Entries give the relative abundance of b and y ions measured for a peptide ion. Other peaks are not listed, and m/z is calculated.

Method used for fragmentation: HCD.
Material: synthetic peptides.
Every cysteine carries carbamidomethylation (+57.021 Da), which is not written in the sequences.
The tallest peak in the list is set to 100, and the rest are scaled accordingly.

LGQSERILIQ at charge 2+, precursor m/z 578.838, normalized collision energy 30
[147.076, 100.0%] <y1>
[171.113, 7.5%] <b2>
[260.160, 38.7%] <y2>
[299.171, 6.5%] <b3>
[336.177, 2.1%] <b6^2+>
[373.245, 1.4%] <y3>
[386.203, 1.4%] <b4>
[392.719, 8.1%] <b7^2+>
[449.261, 9.0%] <b8^2+>
[493.785, 1.0%] <y8^2+>
[505.803, 1.2%] <b9^2+>
[522.296, 0.7%] <y9^2+>
[642.430, 8.0%] <y5>
[671.347, 12.9%] <b6>
[771.472, 11.7%] <y6>
[784.431, 23.0%] <b7>
[858.504, 37.3%] <y7>
[897.515, 72.9%] <b8>
[986.563, 6.6%] <y8>
[1010.599, 51.5%] <b9>
[1043.584, 21.8%] <y9>

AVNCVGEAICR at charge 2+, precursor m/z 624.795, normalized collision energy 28
[171.113, 13.1%] <b2>
[175.119, 3.4%] <y1>
[285.156, 10.7%] <b3>
[335.150, 10.8%] <y2>
[445.186, 9.4%] <b4>
[448.234, 8.4%] <y3>
[482.721, 2.9%] <y8^2+>
[519.271, 17.5%] <y4>
[539.742, 15.0%] <y9^2+>
[544.255, 3.0%] <b5>
[589.276, 2.4%] <y10^2+>
[648.313, 10.0%] <y5>
[705.335, 100.0%] <y6>
[801.356, 1.0%] <b8>
[804.403, 39.9%] <y7>
[964.434, 23.0%] <y8>
[1078.477, 24.5%] <y9>

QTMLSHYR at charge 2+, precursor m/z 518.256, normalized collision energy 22
[175.119, 53.7%] <y1>
[230.114, 52.3%] <b2>
[338.182, 50.1%] <y2>
[454.226, 24.9%] <y7^2+>
[475.241, 44.8%] <y3>
[562.273, 93.4%] <y4>
[675.357, 41.2%] <y5>
[806.398, 100.0%] <y6>

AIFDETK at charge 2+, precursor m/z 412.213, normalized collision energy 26
[147.113, 3.1%] <y1>
[185.128, 15.7%] <b2>
[248.160, 13.9%] <y2>
[320.153, 3.0%] <y5^2+>
[376.695, 1.7%] <y6^2+>
[377.203, 7.5%] <y3>
[492.230, 11.4%] <y4>
[639.298, 100.0%] <y5>
[752.383, 3.4%] <y6>

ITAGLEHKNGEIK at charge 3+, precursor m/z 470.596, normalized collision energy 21
[147.113, 2.0%] <y1>
[215.139, 18.7%] <b2>
[260.197, 5.3%] <y2>
[413.233, 1.6%] <y7^2+>
[477.754, 1.4%] <y8^2+>
[562.807, 10.4%] <y10^2+>
[575.796, 5.8%] <b11^2+>
[598.325, 100.0%] <y11^2+>
[632.338, 1.6%] <b12^2+>
[648.849, 77.5%] <y12^2+>
[825.458, 0.6%] <y7>